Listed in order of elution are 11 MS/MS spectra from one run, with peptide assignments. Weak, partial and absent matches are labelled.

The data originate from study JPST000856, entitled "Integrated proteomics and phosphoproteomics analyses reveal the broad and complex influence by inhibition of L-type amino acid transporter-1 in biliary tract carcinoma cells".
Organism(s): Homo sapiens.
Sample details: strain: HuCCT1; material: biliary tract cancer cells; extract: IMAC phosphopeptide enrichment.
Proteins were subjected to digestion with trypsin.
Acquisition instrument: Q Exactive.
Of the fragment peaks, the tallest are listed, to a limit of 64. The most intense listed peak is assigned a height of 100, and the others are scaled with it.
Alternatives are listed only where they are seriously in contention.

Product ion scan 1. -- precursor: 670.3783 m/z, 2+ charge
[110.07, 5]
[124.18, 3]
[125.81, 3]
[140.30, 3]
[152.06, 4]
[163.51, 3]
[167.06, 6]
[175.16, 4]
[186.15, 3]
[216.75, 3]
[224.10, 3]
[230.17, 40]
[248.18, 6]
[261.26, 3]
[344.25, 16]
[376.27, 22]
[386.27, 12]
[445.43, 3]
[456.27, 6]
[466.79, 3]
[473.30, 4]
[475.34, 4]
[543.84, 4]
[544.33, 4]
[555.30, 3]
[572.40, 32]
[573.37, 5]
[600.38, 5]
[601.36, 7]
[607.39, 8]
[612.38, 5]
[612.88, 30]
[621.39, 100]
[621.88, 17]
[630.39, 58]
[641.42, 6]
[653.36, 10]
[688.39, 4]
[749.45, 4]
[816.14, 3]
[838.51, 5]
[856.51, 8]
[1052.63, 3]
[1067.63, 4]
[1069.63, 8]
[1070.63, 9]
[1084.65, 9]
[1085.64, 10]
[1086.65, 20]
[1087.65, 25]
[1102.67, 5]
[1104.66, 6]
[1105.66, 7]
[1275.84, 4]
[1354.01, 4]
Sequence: [+229.1629]-RSQS[+79.9663]PVK[+229.1629]
Confidence: almost certain
Molecular formula: C49[13C]8H101N14[15N]2O18P | Share of listed intensity explained: 42% | Source protein: PABIR family member 2 (PABIR2, Q7Z309)
Marked peaks:
- cleaved tag, 230.17
- y1, 376.27
- b1, 386.27
- b2-NH3, 456.27
- b2, 473.30
- y2, 475.34
- y3, 572.40
- a3, 573.37
- b3, 601.36
- prec-H3PO4^2, 621.39
- y4-H3PO4, 641.42
- y6-H3PO4, 856.51

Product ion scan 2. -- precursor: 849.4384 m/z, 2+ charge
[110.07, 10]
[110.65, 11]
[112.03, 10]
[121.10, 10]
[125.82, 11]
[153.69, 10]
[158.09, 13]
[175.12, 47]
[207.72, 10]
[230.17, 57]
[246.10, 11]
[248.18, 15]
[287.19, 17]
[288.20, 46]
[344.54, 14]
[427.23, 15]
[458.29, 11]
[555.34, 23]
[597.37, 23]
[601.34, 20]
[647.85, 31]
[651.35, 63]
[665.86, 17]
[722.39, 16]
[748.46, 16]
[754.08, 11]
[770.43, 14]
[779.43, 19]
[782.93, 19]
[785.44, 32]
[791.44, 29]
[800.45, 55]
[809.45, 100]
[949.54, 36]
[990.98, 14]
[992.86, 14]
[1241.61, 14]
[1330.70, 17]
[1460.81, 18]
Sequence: [+229.1629]-GPGRPVSS[+79.9663]PHELR
Confidence: highly likely
Molecular formula: C67[13C]4H118N22[15N]O23P | Share of listed intensity explained: 40% | Source protein: Protein SPT2 homolog (SPTY2D1, Q68D10)
Marked peaks:
- Imm-H, 110.07
- y1-NH3, 158.09
- y1, 175.12
- cleaved tag, 230.17
- b1, 287.19
- y2, 288.20
- b4, 597.37
- y5, 651.35
- prec-H3PO4^2, 800.45
- b8-H3PO4, 949.54

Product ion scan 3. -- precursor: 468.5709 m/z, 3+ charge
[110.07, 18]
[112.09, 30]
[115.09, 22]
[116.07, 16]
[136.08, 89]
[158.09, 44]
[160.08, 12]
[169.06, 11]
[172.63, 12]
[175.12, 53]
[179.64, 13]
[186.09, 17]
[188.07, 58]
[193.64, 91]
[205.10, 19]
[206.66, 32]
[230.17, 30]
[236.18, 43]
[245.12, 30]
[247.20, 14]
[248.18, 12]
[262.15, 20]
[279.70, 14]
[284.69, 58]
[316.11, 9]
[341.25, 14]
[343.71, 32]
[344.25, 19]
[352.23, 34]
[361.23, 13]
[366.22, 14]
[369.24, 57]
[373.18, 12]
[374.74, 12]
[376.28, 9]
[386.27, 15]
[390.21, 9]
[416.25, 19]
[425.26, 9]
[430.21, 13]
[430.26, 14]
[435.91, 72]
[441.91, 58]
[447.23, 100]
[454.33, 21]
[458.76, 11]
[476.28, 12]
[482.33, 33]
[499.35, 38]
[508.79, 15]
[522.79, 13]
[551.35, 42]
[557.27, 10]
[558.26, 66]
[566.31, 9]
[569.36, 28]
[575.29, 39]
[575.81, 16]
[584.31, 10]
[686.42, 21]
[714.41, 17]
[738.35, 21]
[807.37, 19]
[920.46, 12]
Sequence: [+229.1629]-RLS[+79.9663]YQGQSR
Confidence: almost certain
Molecular formula: C53[13C]4H96N18[15N]O20P | Share of listed intensity explained: 56% | Source protein: Specifically androgen-regulated gene protein (SARG, Q9BW04)
Marked peaks:
- Imm-R-NH3, 112.09
- Imm-Y, 136.08
- y1-NH3, 158.09
- y1, 175.12
- QG internal, 186.09
- b1^2, 193.64
- cleaved tag, 230.17
- y2-NH3, 245.12
- y2, 262.15
- b3-H3PO4^2, 284.69
- b4-H3PO4^2, 366.22
- y3-NH3, 373.18
- b1, 386.27
- y3, 390.21
- b5-H3PO4^2, 430.26
- prec-H3PO4^3, 435.91
- y4, 447.23
- b6-H3PO4^2, 458.76
- b2-NH3, 482.33
- b2, 499.35
- b7-H3PO4^2, 522.79
- y5-H2O, 557.27
- y5-NH3, 558.26
- b8-H3PO4^2, 566.31
- y5, 575.29
- y6, 738.35
- y7-H3PO4, 807.37
- y8-H3PO4, 920.46

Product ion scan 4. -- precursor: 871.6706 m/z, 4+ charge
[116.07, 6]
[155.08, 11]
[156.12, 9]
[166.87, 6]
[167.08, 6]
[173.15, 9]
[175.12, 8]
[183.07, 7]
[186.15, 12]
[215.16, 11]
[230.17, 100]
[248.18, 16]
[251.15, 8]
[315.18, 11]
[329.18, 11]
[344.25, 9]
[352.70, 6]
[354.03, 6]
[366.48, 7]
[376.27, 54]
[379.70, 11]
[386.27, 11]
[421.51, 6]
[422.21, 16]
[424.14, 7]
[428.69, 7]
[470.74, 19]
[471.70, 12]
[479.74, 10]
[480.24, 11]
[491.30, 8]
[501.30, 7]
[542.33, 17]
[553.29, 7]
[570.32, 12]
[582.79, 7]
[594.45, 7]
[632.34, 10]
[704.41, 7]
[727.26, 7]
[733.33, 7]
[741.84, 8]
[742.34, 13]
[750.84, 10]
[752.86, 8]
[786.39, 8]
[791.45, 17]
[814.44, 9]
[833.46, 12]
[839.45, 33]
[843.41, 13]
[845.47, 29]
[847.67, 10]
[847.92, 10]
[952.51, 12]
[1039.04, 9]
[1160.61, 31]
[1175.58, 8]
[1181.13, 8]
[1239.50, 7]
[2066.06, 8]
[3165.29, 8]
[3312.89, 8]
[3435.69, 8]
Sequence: [+229.1629]-RDS[+79.9663]SEGPPGSEGDGGGQSK[+229.1629]PSNASGGVDK[+229.1629]
Confidence: more likely than not
Alternatives: [+229.1629]-RDSS[+79.9663]EGPPGSEGDGGGQSK[+229.1629]PSNASGGVDK[+229.1629] (less likely)
The site of the modification is ambiguous.
Source protein: SNF-related serine/threonine-protein kinase (SNRK, Q9NRH2)
Marked peaks, assuming the first:
- cleaved tag, 230.17
- b2^2, 251.15
- b4-H3PO4^2, 329.18
- y1, 376.27
- b1, 386.27
- b6-H3PO4^2, 422.21
- b7-H3PO4^2, 470.74
- y2, 491.30
- b2, 501.30
- b3-H3PO4, 570.32
- y5, 704.41
- b13-H3PO4^2, 741.84
- b13-H3PO4^2+i, 742.34
- b5-H3PO4, 786.39
- y6, 791.45
- b6-H3PO4, 843.41
- y7-NH3, 845.47
- y16^2, 952.51
- y10, 1160.61

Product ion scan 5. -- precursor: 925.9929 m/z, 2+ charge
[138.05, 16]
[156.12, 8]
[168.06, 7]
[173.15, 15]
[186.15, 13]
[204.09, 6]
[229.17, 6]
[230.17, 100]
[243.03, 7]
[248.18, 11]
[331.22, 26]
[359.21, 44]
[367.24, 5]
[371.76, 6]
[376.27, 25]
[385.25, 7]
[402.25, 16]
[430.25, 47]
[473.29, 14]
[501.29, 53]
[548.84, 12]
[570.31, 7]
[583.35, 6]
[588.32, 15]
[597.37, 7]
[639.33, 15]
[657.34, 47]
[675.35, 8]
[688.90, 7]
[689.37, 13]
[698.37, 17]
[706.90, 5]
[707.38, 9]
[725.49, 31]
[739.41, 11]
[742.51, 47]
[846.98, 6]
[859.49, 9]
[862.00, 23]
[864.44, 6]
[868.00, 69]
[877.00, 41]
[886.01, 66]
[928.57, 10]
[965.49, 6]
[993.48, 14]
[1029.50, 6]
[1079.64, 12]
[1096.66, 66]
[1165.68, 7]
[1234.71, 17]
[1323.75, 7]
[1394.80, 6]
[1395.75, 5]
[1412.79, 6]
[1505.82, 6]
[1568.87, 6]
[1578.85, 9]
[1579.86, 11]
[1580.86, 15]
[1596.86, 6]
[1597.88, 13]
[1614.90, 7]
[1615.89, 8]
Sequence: [+229.1629]-EAASS[+79.9663]PAGEPLRK[+229.1629]
Confidence: almost certain
Molecular formula: C71[13C]8H134N19[15N]2O27P | Share of listed intensity explained: 57% | Source protein: NAD-dependent protein deacetylase sirtuin-1 (SIRT1, Q96EB6)
Marked peaks:
- cleaved tag, 230.17
- a1, 331.22
- b1, 359.21
- PLR internal, 367.24
- y1, 376.27
- a2, 402.25
- b2, 430.25
- a3, 473.29
- b3, 501.29
- y8^2, 548.84
- b4-H2O, 570.31
- y9-H3PO4^2, 583.35
- b4, 588.32
- b5-H3PO4, 657.34
- b12-H3PO4^2, 689.37
- y4-NH3, 725.49
- y4, 742.51
- prec-H3PO4^2, 877.00
- y6, 928.57
- y8-NH3, 1079.64
- y8, 1096.66
- y9-H3PO4, 1165.68
- y11-H3PO4, 1323.75
- y12-H3PO4, 1394.80

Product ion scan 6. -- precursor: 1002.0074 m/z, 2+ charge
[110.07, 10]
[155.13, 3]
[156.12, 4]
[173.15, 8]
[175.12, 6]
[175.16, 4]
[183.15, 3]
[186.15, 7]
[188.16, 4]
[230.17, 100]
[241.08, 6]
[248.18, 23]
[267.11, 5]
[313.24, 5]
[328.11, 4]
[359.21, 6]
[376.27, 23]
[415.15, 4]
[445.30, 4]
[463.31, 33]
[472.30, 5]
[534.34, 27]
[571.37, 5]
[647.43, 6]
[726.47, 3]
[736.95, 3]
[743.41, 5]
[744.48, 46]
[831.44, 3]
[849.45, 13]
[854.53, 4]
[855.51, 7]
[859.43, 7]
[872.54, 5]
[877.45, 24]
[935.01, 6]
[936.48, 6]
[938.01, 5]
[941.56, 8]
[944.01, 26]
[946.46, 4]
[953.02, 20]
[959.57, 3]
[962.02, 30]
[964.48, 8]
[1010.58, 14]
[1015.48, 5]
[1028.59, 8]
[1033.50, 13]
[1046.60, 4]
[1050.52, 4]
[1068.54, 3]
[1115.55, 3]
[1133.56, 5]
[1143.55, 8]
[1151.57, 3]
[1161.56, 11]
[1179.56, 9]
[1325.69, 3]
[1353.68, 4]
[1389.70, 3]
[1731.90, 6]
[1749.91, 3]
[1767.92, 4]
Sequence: [+42.0106]-SESSSK[+229.1629]SS[+79.9663]QPLASK[+229.1629]
Confidence: highly likely
Alternatives: [+42.0106]-SESSSK[+229.1629]S[+79.9663]SQPLASK[+229.1629] (less likely)
The site of the modification is ambiguous.
Molecular formula: C75[13C]8H142N19[15N]2O33P | Share of listed intensity explained: 61% | Source protein: High mobility group protein HMG-I/HMG-Y (HMGA1, P17096)
Marked peaks, assuming the first:
- cleaved tag, 230.17
- b2-H2O, 241.08
- b3-H2O, 328.11
- y1, 376.27
- b4-H2O, 415.15
- y2-H2O, 445.30
- y2, 463.31
- y3, 534.34
- y4, 647.43
- y5-H2O, 726.47
- y10-H3PO4^2, 736.95
- y5, 744.48
- a6, 849.45
- y6-H2O, 854.53
- y6-NH3, 855.51
- b6-H2O, 859.43
- y6, 872.54
- b6, 877.45
- a7, 936.48
- y7-H3PO4, 941.56
- b7-H2O, 946.46
- prec-H3PO4^2, 953.02
- b7, 964.48
- y8-H3PO4, 1028.59
- b8-H3PO4, 1033.50
- b9-H3PO4, 1161.56

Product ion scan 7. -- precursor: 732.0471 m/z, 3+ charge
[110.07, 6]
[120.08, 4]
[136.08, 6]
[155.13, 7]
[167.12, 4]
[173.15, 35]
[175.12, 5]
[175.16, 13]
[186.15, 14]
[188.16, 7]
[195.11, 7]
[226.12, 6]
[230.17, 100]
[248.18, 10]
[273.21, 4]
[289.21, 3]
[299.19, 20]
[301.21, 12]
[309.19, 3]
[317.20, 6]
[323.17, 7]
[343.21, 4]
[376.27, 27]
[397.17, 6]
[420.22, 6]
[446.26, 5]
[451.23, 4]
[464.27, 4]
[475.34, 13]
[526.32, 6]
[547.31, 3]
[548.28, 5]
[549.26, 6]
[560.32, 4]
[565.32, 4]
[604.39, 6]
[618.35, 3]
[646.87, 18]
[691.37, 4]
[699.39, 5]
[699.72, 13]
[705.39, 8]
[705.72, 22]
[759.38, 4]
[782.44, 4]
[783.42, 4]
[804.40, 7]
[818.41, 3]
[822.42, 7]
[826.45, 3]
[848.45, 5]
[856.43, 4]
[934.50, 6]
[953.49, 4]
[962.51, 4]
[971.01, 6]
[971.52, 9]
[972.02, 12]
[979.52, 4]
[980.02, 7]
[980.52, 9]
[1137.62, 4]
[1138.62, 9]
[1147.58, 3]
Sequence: [+229.1629]-SFT[+79.9663]AADSK[+229.1629]DEEVK[+229.1629]
Confidence: about even
Alternatives: [+229.1629]-SFTAADS[+79.9663]K[+229.1629]DEEVK[+229.1629] (less likely); [+229.1629]-S[+79.9663]FTAADSK[+229.1629]DEEVK[+229.1629] (less likely)
The site of the modification is ambiguous.
Source protein: Solute carrier family 66 member 2 (SLC66A2, Q8N2U9)
Marked peaks, assuming the first:
- Imm-F, 120.08
- cleaved tag, 230.17
- a1, 289.21
- b1, 317.20
- y1, 376.27
- b2-H2O, 446.26
- b2, 464.27
- y2, 475.34
- b3-H3PO4, 547.31
- y3, 604.39
- b4-H3PO4, 618.35
- y7^2, 646.87
- prec-H3PO4^3, 699.39
- b6-H3PO4, 804.40
- y5, 848.45

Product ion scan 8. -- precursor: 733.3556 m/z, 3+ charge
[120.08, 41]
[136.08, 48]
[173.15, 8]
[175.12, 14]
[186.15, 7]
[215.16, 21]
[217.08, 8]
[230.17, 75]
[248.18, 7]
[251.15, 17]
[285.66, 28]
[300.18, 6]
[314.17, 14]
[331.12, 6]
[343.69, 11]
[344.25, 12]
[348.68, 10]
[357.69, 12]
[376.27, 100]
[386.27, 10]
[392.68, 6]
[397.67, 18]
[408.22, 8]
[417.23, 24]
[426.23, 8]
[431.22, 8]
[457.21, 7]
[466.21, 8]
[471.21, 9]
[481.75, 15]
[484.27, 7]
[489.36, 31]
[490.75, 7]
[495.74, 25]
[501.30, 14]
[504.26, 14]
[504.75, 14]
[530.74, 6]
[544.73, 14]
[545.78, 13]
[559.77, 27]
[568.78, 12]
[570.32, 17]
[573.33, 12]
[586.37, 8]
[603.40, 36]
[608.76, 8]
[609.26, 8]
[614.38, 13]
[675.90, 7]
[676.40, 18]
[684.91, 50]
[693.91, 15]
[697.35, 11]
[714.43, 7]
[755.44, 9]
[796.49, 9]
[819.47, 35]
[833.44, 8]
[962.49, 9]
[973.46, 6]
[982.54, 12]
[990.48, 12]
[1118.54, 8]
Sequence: [+229.1629]-RDS[+79.9663]GSFEQYSENIK[+229.1629]
Confidence: almost certain
Molecular formula: C86[13C]8H147N22[15N]2O34P | Share of listed intensity explained: 62% | Source protein: Abnormal spindle-like microcephaly-associated protein (ASPM, Q8IZT6)
Marked peaks:
- Imm-F, 120.08
- Imm-Y, 136.08
- SE internal, 217.08
- cleaved tag, 230.17
- b2^2, 251.15
- b3-H3PO4^2, 285.66
- b4-H3PO4^2, 314.17
- SEN internal, 331.12
- b5-H3PO4^2, 357.69
- y1, 376.27
- b1, 386.27
- b5-H2O^2, 397.67
- b6-H3PO4^2, 431.22
- b6-H2O^2, 471.21
- b2-NH3, 484.27
- y2, 489.36
- b7-H3PO4^2, 495.74
- b2, 501.30
- b7^2, 544.73
- b8-H3PO4^2, 559.77
- b3-H3PO4, 570.32
- y3-NH3, 586.37
- y3, 603.40
- b8^2, 608.76
- b8^2+i, 609.26
- y4-H2O, 714.43
- y5, 819.47
- y6, 982.54
- b7-H3PO4, 990.48
- b8-H3PO4, 1118.54

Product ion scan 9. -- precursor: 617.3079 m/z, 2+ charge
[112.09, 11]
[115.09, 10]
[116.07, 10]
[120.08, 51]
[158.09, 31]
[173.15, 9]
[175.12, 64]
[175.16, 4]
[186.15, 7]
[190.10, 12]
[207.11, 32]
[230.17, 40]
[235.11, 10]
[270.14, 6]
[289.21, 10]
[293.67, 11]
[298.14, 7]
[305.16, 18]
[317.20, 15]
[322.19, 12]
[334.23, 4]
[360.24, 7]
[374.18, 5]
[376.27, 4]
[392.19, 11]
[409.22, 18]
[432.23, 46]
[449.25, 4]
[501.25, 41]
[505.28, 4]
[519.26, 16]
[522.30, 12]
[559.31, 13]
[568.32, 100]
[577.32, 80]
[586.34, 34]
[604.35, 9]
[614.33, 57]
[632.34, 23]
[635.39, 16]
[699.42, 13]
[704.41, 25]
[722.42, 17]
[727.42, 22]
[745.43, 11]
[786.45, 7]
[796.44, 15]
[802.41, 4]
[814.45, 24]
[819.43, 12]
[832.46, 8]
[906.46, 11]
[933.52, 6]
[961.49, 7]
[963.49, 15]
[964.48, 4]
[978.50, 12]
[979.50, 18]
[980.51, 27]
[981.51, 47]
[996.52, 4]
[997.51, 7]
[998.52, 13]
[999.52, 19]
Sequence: [+229.1629]-SDS[+79.9663]LLSFR
Confidence: almost certain
Molecular formula: C48[13C]4H86N12[15N]O19P | Share of listed intensity explained: 56% | Source protein: Cdc42 effector protein 1 (CDC42EP1, Q00587)
Marked peaks:
- Imm-R-NH3, 112.09
- Imm-F, 120.08
- y1-NH3, 158.09
- y1, 175.12
- SF-CO internal, 207.11
- cleaved tag, 230.17
- SF internal, 235.11
- a1, 289.21
- y2-NH3, 305.16
- b1, 317.20
- y2, 322.19
- y3-NH3, 392.19
- y3, 409.22
- b2, 432.23
- b3-H3PO4, 501.25
- y4-NH3, 505.28
- y4, 522.30
- prec-H3PO4^2, 568.32
- b4-H3PO4, 614.33
- y5, 635.39
- y6-H3PO4, 704.41
- b5-H3PO4, 727.42
- b6-H3PO4, 814.45
- y7-H3PO4, 819.43

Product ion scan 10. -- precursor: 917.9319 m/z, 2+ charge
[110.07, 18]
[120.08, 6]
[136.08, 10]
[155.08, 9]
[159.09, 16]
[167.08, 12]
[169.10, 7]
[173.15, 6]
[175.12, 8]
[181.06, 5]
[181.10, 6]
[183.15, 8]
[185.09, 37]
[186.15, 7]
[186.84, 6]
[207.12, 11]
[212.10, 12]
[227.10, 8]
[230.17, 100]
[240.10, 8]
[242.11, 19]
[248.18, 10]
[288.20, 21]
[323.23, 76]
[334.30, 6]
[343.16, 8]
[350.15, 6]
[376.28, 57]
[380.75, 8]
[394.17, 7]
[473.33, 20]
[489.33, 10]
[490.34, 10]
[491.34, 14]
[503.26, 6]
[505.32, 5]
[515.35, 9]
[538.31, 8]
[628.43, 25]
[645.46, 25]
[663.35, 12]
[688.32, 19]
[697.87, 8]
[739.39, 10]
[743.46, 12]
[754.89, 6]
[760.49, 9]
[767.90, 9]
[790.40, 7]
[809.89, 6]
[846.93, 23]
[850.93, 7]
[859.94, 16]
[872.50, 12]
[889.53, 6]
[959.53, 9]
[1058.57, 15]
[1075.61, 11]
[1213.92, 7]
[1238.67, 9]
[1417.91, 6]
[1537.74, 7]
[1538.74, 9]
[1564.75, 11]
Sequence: [+42.0106]-AAGTS[+79.9663]SYWEDLRK[+229.1629]
Confidence: highly likely
Alternatives: [+42.0106]-AAGTSS[+79.9663]YWEDLRK[+229.1629] (less likely)
The site of the modification is ambiguous.
Molecular formula: C75[13C]4H121N19[15N]O28P | Share of listed intensity explained: 47% | Source protein: Golgi SNAP receptor complex member 1 (GOSR1, O95249)
Marked peaks, assuming the first:
- Imm-Y, 136.08
- Imm-W, 159.09
- b2-H2O, 167.08
- b2, 185.09
- cleaved tag, 230.17
- b3, 242.11
- b4, 343.16
- y1, 376.28
- y2-NH3, 515.35
- y6^2, 538.31
- y3-NH3, 628.43
- y3, 645.46
- y8^2, 663.35
- y9-H3PO4^2, 697.87
- y4-NH3, 743.46
- y4, 760.49
- y5-NH3, 872.50
- y5, 889.53
- y6-NH3, 1058.57
- y6, 1075.61
- y7, 1238.67

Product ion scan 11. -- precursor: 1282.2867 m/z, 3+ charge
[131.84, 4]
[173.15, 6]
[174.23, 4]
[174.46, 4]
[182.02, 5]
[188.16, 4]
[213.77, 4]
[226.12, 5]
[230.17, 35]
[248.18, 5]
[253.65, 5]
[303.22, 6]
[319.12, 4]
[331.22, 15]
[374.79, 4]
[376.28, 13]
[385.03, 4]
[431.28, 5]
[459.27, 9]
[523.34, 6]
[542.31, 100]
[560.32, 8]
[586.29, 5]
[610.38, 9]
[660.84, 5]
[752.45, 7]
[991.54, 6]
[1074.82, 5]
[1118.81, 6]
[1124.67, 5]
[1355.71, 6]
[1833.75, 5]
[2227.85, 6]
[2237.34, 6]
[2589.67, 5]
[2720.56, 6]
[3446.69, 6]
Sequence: [+229.1629]-TQTPPVS[+79.9663]PAPQPTEERLPSS[+79.9663]PVYEDAASFK[+229.1629]
Confidence: about even
Alternatives: [+229.1629]-TQTPPVS[+79.9663]PAPQPTEERLPS[+79.9663]SPVYEDAASFK[+229.1629] (less likely); [+229.1629]-TQT[+79.9663]PPVSPAPQPTEERLPSS[+79.9663]PVYEDAASFK[+229.1629] (less likely); [+229.1629]-TQT[+79.9663]PPVS[+79.9663]PAPQPTEERLPSSPVYEDAASFK[+229.1629] (less likely)
The site of the modification is ambiguous.
Marked peaks, assuming the first:
- PQ internal, 226.12
- cleaved tag, 230.17
- a1, 303.22
- b1, 331.22
- y1, 376.28
- a2, 431.28
- b2, 459.27
- y2, 523.34
- b3-H2O, 542.31
- b3, 560.32
- y3, 610.38
- y5, 752.45
- y10, 1355.71